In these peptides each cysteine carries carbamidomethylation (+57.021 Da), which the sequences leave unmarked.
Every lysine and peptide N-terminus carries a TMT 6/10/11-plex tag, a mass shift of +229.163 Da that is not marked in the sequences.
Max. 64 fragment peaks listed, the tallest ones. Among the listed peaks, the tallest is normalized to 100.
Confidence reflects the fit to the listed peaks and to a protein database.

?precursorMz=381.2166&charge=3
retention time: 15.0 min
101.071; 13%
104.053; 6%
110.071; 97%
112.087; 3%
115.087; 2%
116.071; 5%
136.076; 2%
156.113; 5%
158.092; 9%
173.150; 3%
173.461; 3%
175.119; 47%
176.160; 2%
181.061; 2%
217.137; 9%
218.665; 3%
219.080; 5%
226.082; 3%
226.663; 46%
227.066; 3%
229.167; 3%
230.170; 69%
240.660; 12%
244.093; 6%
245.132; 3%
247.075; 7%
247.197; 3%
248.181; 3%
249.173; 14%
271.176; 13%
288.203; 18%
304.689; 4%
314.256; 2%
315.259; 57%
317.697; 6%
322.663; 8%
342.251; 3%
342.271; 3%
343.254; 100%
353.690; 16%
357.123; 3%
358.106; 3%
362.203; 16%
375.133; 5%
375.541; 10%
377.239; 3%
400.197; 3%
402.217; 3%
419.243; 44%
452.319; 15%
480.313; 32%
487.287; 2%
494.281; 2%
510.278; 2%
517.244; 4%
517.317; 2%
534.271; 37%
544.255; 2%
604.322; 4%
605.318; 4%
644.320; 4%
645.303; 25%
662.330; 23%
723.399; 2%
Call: IHQDMIR
ID confidence: confident, 98%
Lower-ranked matches: none found
Chemical formula: C46[13C]4H85N14[15N]O13S; Theoretical neutral mass: 1140.6277 Da; Precursor mass error: +0.3 ppm; Share of listed intensity explained: 83%; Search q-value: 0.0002; Order not shown by the fragments: none
Peak assignments:
343.254,b1+
110.071,immonium H
230.170,whole tag
315.259,a1+
175.119,y1+
419.243,y3+
534.271,y4+
480.313,b2+
645.303,y5-NH3+
662.330,y5+
288.203,y2+
362.203,b4++
353.690,b4-NH3++
452.319,a2+
101.071,immonium Q
271.176,y2-NH3+
240.660,b2++
375.541,precursor-NH3+++
158.092,y1-NH3+
217.137,int MI-CO
322.663,y5-H2O++
247.075,int DM
244.093,int QD
104.053,immonium M
219.080,int DM-CO
375.133,int QDM
304.689,b3++
644.320,y5-H2O+
517.244,y4-NH3+
402.217,y3-NH3+
400.197,y6++
112.087,immonium R-NH3
245.132,int MI
723.399,b4+

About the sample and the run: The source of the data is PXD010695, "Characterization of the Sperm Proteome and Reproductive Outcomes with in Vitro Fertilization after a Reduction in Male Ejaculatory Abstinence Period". In terms of species, the sample is from Homo sapiens. Conditions of this sample: material: sperm from semen; clinical group: normal. Digestion of the proteins employed trypsin. Precursors were fragmented using HCD; instrument: Orbitrap Fusion.